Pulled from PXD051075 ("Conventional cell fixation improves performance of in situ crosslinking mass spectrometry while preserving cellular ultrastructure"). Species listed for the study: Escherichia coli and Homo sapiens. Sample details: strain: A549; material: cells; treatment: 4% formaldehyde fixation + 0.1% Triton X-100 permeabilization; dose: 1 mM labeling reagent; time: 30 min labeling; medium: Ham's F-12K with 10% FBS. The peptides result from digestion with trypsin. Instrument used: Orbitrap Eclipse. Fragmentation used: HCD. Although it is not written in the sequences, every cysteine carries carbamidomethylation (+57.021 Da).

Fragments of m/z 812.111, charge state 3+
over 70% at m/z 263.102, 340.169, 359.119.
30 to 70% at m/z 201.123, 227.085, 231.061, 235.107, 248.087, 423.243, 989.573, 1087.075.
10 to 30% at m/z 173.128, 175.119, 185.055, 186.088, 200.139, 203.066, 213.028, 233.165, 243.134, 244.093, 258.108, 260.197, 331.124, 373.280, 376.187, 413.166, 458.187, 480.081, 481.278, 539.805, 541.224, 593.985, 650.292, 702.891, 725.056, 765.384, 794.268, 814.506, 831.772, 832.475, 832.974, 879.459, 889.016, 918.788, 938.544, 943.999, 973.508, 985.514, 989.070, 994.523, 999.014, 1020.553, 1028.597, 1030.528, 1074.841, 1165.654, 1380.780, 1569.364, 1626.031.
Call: DDQVTVIGAGVTLHEALAAAELLK
Reliability: 90%
Other candidates: none in contention
PTMs: none; Calculated mass: 2433.3115 Da; Explained intensity: 30%; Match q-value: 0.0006; Species: Homo sapiens; Measured neutral mass: 2433.311 Da
Peak labels: 260.20 [y2+], 373.28 [y3+], 1028.60 [y10+], 1165.65 [y11+], 832.48 [y17++], 889.02 [y18++], 938.54 [y19++], 989.07 [y20++], 231.06 [b2+], 359.12 [b3+], 458.19 [b4+], 541.22 [b5-H2O+], 203.07 [a2+], 331.12 [a3+], 186.09 [int(GAG)], 832.97 [y17++ isotope], 989.57 [y20++ isotope]